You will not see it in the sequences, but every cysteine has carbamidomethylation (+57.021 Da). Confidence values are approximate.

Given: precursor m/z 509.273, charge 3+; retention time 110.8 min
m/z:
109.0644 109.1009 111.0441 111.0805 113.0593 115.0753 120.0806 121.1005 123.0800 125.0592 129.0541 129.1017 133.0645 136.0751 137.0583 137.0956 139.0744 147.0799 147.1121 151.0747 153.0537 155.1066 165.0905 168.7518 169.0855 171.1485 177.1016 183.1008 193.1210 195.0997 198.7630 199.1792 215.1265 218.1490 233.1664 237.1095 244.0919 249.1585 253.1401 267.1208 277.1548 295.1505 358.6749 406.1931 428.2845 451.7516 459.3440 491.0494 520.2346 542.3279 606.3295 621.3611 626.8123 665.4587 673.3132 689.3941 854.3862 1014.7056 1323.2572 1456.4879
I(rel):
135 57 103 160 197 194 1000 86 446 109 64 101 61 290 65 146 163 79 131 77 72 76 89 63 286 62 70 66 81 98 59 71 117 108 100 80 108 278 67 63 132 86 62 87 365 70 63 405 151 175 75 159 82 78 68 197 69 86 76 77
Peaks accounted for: 120.0806: imm F; 129.1017: y1-H2O; 136.0751: imm Y; 147.1121: y1; 218.1490: y2; 249.1585: a2; 277.1548: b2; 406.1931: b3; 428.2845: y4; 520.2346: b4; 542.3279: y5; 673.3132: b6-NH3; 689.3941: y6
Likeliest peptide: YIENIGFFNPLAK, very strong, 99%
Chemical formula: C74H108N16O19
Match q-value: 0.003
Order not shown by the fragments: Y1-I2, I5-F7, P10-L11

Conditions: Metaproteomics of free-living bacterioplankton (0.2–3 µm) during a North Sea spring phytoplankton bloom, sampled at 7 am and 9 pm on three consecutive days to resolve semi-diurnal changes, plus single morning samples six days before and four days after to capture longer-term changes. Each filter was analysed in replicate by gel fractionation LC-MS/MS. Protein digestion was performed with trypsin. Which instrument and fragmentation? Q Exactive and HCD.